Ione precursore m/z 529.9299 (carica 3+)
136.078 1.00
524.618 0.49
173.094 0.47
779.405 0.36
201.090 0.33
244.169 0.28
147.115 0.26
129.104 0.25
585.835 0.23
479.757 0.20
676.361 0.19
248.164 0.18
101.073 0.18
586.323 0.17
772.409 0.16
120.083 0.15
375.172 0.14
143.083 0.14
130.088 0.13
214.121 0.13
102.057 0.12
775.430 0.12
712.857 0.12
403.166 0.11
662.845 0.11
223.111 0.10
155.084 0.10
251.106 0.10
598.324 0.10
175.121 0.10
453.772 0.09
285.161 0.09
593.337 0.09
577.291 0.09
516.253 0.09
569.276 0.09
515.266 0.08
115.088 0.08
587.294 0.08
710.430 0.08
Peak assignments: {"120.083": "F immonium", "130.088": "y1-NH3", "136.078": "Y immonium", "147.115": "y1", "223.111": "a2", "251.106": "b2", "712.857": "y12++"}
Interpretation: YSDEEKEAFTIQK
Assignment confidence: 90%
Molecular formula: C70H106N16O26
Theoretical neutral mass: 1586.7464 Da
Matched intensity: 25%
Cleavages seen: 3 of 12
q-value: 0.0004
Protein: Beta-phosphoglucomutase (pgmB, A0A9Q3STY4)
Protein positions: 70-82
Order not shown by the fragments: D3-Q12

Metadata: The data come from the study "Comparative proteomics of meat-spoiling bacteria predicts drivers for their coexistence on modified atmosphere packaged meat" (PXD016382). Sample conditions: material: bacterial cells; medium: meat simulation medium; time: exponential growth phase. Proteins were proteolysed with trypsin. MS instrument: Q Exactive HF-X | fragmentation: HCD.